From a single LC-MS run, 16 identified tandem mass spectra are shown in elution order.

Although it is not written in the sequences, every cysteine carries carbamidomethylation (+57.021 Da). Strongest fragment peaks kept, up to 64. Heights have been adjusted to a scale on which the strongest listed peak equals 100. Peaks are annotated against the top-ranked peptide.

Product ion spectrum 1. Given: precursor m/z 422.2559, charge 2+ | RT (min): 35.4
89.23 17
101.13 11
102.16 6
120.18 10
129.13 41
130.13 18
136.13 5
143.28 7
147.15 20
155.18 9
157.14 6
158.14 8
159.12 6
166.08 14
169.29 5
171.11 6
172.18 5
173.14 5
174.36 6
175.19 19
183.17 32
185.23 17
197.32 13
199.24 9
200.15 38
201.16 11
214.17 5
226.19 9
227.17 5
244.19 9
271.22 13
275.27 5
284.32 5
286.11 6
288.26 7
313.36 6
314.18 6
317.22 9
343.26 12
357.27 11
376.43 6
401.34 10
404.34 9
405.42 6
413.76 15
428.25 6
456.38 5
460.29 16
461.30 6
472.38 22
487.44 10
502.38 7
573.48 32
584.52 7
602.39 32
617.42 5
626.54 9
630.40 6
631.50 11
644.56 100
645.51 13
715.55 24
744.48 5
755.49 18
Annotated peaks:
  157.14 y1-H2O
  158.14 y1-NH3
  175.19 y1
  183.17 b2-NH3
  200.15 b2
  271.22 b3
  288.26 y2
  401.34 y3
  472.38 y4
  573.48 y5
  644.56 y6
  645.51 y6 isotope
  755.49 y7-NH3
Peptide call: AQATALLR
Chance of being right: 99%
Other contenders: nothing close
From protein: Large ribosomal subunit protein bL17 (rplQ, Q9RSJ5)
Neutral mass: 842.497 Da
Residues the ladder does not order: A1-Q2

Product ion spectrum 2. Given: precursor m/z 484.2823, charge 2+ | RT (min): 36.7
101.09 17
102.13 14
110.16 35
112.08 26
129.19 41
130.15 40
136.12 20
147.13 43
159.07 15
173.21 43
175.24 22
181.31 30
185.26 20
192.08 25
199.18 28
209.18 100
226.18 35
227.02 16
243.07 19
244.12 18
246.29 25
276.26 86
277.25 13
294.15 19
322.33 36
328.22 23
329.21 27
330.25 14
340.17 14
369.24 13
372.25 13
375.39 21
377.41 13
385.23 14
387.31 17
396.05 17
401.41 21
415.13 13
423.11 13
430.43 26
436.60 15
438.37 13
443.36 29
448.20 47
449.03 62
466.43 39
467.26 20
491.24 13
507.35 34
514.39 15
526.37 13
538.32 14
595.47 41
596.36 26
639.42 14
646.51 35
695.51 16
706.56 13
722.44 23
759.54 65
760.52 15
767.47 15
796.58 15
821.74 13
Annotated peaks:
  110.16 imm(H)
  129.19 y1-H2O
  147.13 y1
  181.31 a2
  209.18 b2
  246.29 y2
  322.33 b3
  430.43 y4
  449.03 y8^2+
  538.32 b5
  646.51 y6
  722.44 b7
  759.54 y7
  760.52 y7 isotope
Peptide call: AHLTDLAVK
Chance of being right: 99%
Other contenders: nothing close
From protein: Ribosomal protein uS12 methylthiotransferase RimO (rimO, Q9RYW7)
Neutral mass: 966.550 Da
Residues the ladder does not order: T4-D5, L6-A7

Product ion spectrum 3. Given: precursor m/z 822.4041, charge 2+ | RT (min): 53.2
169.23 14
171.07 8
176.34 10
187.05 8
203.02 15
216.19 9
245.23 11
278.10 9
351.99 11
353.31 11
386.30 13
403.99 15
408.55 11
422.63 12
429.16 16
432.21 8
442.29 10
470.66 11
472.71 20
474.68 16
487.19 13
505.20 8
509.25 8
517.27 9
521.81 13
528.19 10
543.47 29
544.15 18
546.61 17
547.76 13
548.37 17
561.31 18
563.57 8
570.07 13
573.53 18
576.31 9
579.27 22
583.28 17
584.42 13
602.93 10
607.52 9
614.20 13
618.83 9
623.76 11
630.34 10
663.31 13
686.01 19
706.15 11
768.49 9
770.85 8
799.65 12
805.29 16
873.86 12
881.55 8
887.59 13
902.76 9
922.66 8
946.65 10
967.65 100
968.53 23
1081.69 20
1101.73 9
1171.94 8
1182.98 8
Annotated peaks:
  203.02 b2
  543.47 y5
  563.57 b6
  799.65 y8
  967.65 y10
  968.53 y10 isotope
  1081.69 y11
  1101.73 b12
Peptide call: AMMGATNPANAAPGTIR
Chance of being right: 90%
Other contenders: nothing close
From protein: Nucleoside diphosphate kinase (ndk, Q9RRJ1)
Neutral mass: 1642.794 Da
Residues the ladder does not order: A1-M2, M3-T6, P8-A9, N10-A12, P13-R17

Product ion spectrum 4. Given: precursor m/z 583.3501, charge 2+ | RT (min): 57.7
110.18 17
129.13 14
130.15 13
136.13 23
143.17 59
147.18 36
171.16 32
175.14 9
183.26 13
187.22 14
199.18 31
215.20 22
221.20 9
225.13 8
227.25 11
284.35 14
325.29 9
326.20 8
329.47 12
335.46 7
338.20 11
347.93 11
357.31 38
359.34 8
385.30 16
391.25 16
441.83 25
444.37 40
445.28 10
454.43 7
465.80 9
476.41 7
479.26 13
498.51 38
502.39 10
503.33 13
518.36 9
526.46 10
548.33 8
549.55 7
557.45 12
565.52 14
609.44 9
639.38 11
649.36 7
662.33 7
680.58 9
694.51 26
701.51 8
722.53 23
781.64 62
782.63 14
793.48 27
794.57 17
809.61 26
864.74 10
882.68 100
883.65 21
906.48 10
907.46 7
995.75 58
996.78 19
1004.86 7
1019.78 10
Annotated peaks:
  110.18 imm(H)
  129.13 y1-H2O
  143.17 a2
  147.18 y1
  171.16 b2
  284.35 b3
  347.93 y6^2+
  357.31 y3
  385.30 b4
  441.83 y8^2+
  444.37 y4
  445.28 y4 isotope
  454.43 b5-H2O
  498.51 y9^2+
  557.45 y5
  609.44 b6
  694.51 y6
  722.53 b7
  781.64 y7
  782.63 y7 isotope
  809.61 b8
  882.68 y8
  883.65 y8 isotope
  906.48 b9
  907.46 b9 isotope
  995.75 y9
  996.78 y9 isotope
  1019.78 b10
Peptide call: GIITSHLSPLK
Chance of being right: 99%
Other contenders: nothing close
From protein: Endonuclease MutS2 (mutS2, Q9RSZ3)
Neutral mass: 1164.686 Da
Residues the ladder does not order: G1-I2

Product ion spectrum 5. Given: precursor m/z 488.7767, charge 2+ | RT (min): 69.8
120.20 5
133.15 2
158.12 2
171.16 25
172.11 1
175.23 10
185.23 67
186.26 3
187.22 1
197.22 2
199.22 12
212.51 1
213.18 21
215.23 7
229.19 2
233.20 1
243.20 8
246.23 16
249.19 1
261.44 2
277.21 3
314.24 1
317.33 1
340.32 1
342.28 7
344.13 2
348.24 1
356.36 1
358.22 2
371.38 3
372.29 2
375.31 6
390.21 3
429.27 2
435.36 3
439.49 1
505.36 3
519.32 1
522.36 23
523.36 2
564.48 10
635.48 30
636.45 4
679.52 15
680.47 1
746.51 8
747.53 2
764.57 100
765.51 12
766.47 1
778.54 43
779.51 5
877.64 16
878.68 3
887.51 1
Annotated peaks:
  120.20 imm(F)
  175.23 y1
  185.23 a2
  213.18 b2
  246.23 y2
  342.28 b3
  375.31 y3
  505.36 y4-NH3
  522.36 y4
  523.36 y4 isotope
  635.48 y5
  636.45 y5 isotope
  746.51 y6-H2O
  764.57 y6
  765.51 y6 isotope
  877.64 y7
  878.68 y7 isotope
Peptide call: VIELFEAR
Chance of being right: 99%
Other contenders: nothing close
From protein: DNA-directed RNA polymerase subunit beta' (rpoC, Q9RVW0)
Neutral mass: 975.539 Da
Residues the ladder does not order: none

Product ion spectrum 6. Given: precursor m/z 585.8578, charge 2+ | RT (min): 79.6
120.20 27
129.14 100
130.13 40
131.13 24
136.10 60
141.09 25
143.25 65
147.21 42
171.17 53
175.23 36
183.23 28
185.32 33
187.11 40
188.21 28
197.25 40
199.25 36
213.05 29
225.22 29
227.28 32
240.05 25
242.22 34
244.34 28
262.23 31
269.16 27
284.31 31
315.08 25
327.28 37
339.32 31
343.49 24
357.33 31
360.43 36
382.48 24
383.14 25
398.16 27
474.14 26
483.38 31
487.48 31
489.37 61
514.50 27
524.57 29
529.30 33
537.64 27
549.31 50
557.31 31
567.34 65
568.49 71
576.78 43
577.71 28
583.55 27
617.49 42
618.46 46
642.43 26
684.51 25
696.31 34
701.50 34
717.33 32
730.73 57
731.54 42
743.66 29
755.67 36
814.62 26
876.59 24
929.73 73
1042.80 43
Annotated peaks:
  147.21 y1
  225.22 b2-NH3
  242.22 b2
  339.32 b3-H2O
  357.33 b3
  529.30 y5
  576.78 precursor-H2O^2+
  642.43 b6
  684.51 y7-NH3
  701.50 y7
  755.67 b7
  814.62 y8
  929.73 y9
  1042.80 y10
Peptide call: KIDLGDIIGVK
Chance of being right: 99%
Other contenders: nothing close
From protein: Lysine--tRNA ligase (lysS, Q9RXE1)
Neutral mass: 1169.701 Da
Residues the ladder does not order: G5-D6, I8-V10

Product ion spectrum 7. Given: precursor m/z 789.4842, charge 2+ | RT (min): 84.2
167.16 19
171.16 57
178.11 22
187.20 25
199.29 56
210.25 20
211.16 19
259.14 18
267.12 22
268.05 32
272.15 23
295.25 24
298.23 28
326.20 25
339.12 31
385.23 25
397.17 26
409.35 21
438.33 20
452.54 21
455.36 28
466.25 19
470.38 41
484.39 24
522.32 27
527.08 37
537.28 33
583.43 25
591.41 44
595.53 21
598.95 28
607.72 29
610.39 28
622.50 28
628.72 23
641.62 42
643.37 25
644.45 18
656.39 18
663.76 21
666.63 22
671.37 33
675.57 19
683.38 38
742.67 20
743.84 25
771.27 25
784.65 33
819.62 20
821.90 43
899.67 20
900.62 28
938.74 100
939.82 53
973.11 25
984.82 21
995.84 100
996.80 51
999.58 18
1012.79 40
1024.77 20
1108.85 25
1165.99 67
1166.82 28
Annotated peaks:
  171.16 a2
  199.29 b2
  452.54 b5-H2O
  470.38 b5
  583.43 b6
  622.50 b7-H2O
  641.62 y7
  742.67 y8
  938.74 y10
  939.82 y10 isotope
  995.84 y11
  996.80 y11 isotope
  1108.85 y12
  1165.99 y13
  1166.82 y13 isotope
Peptide call: VVITGLGPVTPIGVGAK
Chance of being right: 90%
Other contenders: nothing close
From protein: 3-oxoacyl-[acyl-carrier-protein] synthase 2 (DR_1941, Q9RT28)
Neutral mass: 1576.954 Da
Residues the ladder does not order: I3-T4, P8-V9, P11-K17

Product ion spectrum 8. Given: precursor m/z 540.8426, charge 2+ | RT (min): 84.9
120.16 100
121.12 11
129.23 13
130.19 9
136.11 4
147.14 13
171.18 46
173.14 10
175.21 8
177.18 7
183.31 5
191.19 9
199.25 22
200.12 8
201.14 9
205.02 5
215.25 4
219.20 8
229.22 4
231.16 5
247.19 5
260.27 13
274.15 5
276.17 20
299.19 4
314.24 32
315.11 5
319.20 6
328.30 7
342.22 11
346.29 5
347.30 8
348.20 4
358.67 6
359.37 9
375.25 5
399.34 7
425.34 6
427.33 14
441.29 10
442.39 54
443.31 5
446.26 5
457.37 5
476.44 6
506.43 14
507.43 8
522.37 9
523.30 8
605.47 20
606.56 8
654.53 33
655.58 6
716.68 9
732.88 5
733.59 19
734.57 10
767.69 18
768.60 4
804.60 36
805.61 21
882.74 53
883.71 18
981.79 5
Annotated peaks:
  171.18 a2
  175.21 y1
  199.25 b2
  215.25 y2-NH3
  314.24 b3
  328.30 y3-NH3
  399.34 a4
  425.34 y4-NH3
  427.33 b4
  442.39 y4
  443.31 y4 isotope
  522.37 b5-H2O
  654.53 y6
  655.58 y6 isotope
  767.69 y7
  768.60 y7 isotope
  882.74 y8
  883.71 y8 isotope
  981.79 y9
Peptide call: VVDLLVPIGR
Chance of being right: 99%
Other contenders: nothing close
From protein: Transcription termination factor Rho (rho, P52153)
Neutral mass: 1079.671 Da
Residues the ladder does not order: L5-V6, P7-G9

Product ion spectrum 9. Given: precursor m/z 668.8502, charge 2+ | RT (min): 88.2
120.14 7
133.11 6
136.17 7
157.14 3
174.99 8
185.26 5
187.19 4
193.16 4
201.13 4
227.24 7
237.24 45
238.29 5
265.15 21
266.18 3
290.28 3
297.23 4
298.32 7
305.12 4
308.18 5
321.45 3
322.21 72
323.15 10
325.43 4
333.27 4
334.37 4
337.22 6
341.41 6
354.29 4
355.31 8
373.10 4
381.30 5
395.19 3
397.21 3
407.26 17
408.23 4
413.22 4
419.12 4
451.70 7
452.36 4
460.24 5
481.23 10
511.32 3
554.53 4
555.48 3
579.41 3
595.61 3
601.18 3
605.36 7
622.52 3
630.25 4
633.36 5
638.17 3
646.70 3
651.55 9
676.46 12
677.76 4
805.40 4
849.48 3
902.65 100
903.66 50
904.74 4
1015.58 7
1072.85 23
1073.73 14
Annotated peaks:
  136.17 imm(Y)
  157.14 y1-H2O
  174.99 y1
  237.24 a2
  265.15 b2
  322.21 b3
  407.26 a4
  605.36 y5
  633.36 a6
  676.46 y6
  805.40 y7
  902.65 y8
  903.66 y8 isotope
  1015.58 y9
Peptide call: TYGLPEAMSLVR
Chance of being right: 99%
Other contenders: nothing close
From protein: Ribonuclease R (rnr, Q9RXG0)
Neutral mass: 1335.686 Da
Residues the ladder does not order: T1-Y2, M8-V11

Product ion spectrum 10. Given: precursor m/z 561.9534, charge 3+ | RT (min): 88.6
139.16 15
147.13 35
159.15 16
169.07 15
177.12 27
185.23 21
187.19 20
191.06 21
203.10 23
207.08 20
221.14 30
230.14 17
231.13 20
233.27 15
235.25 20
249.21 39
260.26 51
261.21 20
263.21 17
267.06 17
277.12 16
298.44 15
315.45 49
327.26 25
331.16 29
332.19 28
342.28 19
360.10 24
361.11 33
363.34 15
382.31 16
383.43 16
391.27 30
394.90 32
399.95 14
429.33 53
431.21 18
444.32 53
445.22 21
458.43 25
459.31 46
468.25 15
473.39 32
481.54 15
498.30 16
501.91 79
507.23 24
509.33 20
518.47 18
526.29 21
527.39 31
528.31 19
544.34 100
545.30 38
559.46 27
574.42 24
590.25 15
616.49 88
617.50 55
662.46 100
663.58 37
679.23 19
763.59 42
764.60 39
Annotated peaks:
  147.13 y1
  249.21 a2
  260.26 y2
  277.12 b2
  360.10 b3-H2O
  361.11 y3
  574.42 b5
  662.46 y6 or b12^2+
Peptide call: FETPVFDSVTEATIK
Chance of being right: 90%
Other contenders: nothing close
From protein: DNA-directed RNA polymerase subunit beta (rpoB, Q9RVV9)
Neutral mass: 1682.838 Da
Residues the ladder does not order: F1-E2, T3-V5, F6-A12

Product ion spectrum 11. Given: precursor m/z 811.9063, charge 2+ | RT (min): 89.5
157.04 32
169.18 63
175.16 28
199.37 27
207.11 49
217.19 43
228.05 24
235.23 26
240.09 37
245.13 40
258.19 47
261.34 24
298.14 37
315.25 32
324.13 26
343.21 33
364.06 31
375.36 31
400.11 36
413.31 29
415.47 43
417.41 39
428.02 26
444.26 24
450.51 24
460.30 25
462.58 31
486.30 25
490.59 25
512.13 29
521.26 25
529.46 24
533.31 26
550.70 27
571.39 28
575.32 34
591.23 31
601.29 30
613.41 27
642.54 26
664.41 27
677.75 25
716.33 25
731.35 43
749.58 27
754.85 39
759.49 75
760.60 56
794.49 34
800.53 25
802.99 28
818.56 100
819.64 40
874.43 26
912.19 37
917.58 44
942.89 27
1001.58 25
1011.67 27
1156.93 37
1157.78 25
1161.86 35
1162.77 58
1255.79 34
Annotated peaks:
  258.19 b2
  298.14 b3-NH3
  315.25 b3
  444.26 b4-H2O
  450.51 y9-H2O^2+
  521.26 y5
  800.53 y8-H2O
  802.99 precursor-H2O^2+
  818.56 y8
  819.64 y8 isotope
  917.58 y9
  1161.86 y11
Peptide call: QEGFPFVPSISADTK
Chance of being right: 85%
Other contenders: nothing close
From protein: Outer membrane protein (DR_0379, Q9RXD5)
Neutral mass: 1621.798 Da
Residues the ladder does not order: Q1-E2, P5-F6, P8-I10, S11-K15

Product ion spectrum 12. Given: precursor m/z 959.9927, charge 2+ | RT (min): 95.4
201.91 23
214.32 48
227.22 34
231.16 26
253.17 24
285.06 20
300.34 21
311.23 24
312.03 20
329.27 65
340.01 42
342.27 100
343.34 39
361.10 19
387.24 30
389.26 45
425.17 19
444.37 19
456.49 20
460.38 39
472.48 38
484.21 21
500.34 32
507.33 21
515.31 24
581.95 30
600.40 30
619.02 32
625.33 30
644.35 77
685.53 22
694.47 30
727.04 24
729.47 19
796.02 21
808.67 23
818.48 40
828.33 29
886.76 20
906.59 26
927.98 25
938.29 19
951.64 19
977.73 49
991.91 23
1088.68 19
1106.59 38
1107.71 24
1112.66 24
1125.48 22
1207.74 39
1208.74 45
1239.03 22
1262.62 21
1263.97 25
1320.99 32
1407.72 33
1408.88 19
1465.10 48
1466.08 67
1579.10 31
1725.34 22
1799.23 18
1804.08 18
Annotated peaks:
  214.32 b2
  342.27 b3
  460.38 y4
  484.21 a5
  644.35 y6
  694.47 b7-H2O
  977.73 y9
  1088.68 y10-H2O
  1106.59 y10
  1107.71 y10 isotope
  1207.74 y11
  1320.99 y12
  1407.72 y13
  1408.88 y13 isotope
  1465.10 y14
Peptide call: VNQIGSLTESMDAIELAK
Chance of being right: 99%
Other contenders: nothing close
From protein: Enolase (eno, Q9RR60)
Neutral mass: 1917.971 Da
Residues the ladder does not order: V1-N2, S10-D12, A13-I14, E15-K18

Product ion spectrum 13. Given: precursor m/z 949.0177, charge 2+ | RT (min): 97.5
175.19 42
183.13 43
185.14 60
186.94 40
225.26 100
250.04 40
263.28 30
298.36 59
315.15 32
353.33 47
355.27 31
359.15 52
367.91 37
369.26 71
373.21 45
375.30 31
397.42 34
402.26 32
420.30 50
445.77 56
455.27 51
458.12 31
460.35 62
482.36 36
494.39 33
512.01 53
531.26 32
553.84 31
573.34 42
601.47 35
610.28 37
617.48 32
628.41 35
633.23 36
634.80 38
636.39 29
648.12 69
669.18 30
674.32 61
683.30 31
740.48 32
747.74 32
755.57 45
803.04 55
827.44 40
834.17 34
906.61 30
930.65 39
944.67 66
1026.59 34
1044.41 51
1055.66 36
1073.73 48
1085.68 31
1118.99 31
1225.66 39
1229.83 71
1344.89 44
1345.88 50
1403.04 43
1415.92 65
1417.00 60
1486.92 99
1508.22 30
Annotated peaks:
  175.19 y1
  185.14 b2
  298.36 b3
  460.35 y4
  482.36 b5
  944.67 y8
  1073.73 y9
  1229.83 y11
  1344.89 y12
  1415.92 y13
  1417.00 y13 isotope
  1486.92 y14
Peptide call: IAILAADGVEEIELTSPR
Chance of being right: 99%
Other contenders: nothing close
From protein: Protease I (DR_1199, Q9RV31)
Neutral mass: 1896.021 Da
Residues the ladder does not order: I1-A2, G8-V9, E11-L14, T15-P17

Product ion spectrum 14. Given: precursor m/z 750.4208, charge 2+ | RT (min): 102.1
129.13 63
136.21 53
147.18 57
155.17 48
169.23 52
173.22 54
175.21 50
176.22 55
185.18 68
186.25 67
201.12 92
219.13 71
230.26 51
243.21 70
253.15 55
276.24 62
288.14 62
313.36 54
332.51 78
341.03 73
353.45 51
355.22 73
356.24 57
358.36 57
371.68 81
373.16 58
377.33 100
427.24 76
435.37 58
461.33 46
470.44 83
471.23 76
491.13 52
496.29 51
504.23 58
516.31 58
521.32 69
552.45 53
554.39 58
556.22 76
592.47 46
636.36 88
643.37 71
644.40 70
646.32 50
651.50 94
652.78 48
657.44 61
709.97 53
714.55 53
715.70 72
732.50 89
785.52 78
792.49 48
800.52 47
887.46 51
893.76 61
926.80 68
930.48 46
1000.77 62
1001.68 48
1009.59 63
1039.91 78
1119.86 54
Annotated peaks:
  147.18 y1
  219.13 b2
  332.51 b3
  461.33 b4
  554.39 y4
  651.50 y5
  926.80 y7
  1039.91 y8
Peptide call: M(+15.99)ALELFKPFLFK
Chance of being right: 90%
Other contenders: nothing close
From protein: DNA-directed RNA polymerase subunit beta' (rpoC, Q9RVW0)
Neutral mass: 1498.827 Da
Residues the ladder does not order: M1-A2, F6-K7, F9-F11

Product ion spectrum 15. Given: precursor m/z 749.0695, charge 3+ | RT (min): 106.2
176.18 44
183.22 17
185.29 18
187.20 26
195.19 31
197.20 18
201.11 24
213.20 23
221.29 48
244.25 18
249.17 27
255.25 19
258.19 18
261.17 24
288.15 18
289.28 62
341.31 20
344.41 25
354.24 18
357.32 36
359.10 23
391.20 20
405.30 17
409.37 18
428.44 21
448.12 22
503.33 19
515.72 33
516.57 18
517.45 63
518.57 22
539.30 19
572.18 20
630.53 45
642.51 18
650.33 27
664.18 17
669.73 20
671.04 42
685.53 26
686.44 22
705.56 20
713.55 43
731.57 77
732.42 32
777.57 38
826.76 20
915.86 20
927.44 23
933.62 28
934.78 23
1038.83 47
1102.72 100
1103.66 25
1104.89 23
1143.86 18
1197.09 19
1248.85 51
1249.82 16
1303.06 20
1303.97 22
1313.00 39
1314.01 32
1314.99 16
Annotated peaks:
  221.29 a2
  249.17 b2
  289.28 y3
  515.72 b10^2+
  517.45 y5
  518.57 y5 isotope
  630.53 y6
  669.73 b13-H2O^2+
  713.55 y13^2+
  777.57 y7
  927.44 y17^2+
  933.62 b9
  1102.72 y10
  1103.66 y10 isotope
  1143.86 b11
  1313.00 y12
  1314.01 y12 isotope
Peptide call: FTGSLADKLPLPDLM(+15.99)LIDGGR
Chance of being right: 99%
Other contenders: nothing close
From protein: UvrABC system protein C (uvrC, Q9RUN0)
Neutral mass: 2244.187 Da
Residues the ladder does not order: F1-T2, G3-S4, L5-K8, P12-L14, I17-D18, G19-R21

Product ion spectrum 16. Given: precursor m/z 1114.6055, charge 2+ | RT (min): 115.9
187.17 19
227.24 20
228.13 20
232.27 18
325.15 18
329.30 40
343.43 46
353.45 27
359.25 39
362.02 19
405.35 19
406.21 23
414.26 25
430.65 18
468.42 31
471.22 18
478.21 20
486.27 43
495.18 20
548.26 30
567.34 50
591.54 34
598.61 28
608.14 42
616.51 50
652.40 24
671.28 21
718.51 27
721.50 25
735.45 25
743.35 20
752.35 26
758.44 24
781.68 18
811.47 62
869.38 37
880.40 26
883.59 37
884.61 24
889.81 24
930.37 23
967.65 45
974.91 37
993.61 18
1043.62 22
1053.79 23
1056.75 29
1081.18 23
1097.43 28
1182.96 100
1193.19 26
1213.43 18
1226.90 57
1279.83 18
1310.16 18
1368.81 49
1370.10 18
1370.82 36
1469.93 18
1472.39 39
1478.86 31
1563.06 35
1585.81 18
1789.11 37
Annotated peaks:
  232.27 y2
  329.30 b4
  414.26 a5
  652.40 y7-H2O
  735.45 y15^2+
  1182.96 y12
  1368.81 y14
  1469.93 y15
Peptide call: AVASLFGLTGELNTALNAGPVGR
Chance of being right: 90%
Other contenders: nothing close
From protein: Cysteine--tRNA ligase (cysS, Q9RTT6)
Neutral mass: 2227.196 Da
Residues the ladder does not order: A1-S4, L5-L8, G10-E11, L12-V21, G22-R23

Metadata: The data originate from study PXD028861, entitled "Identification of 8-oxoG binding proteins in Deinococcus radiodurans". In terms of species, the sample is from Deinococcus radiodurans R1 = ATCC 13939 = DSM 20539. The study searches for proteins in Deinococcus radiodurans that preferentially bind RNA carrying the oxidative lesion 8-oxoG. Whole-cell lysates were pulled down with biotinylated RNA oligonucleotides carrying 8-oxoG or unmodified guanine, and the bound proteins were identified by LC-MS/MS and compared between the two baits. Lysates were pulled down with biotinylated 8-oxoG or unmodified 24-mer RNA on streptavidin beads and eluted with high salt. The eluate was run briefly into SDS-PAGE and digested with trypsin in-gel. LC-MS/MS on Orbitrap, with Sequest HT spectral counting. Recorded for this sample: strain: R1 (ATCC 13939); material: whole-cell lysate; genotype: wild type; treatment: 8-oxoG-modified RNA bait; medium: TGY; time: harvested at OD600 0.8; extract: RNA affinity pull-down eluate. The proteins had been digested by trypsin. The technique used to fragment the peptides was HCD. MS2 resolution: low (0.5 m/z tolerance).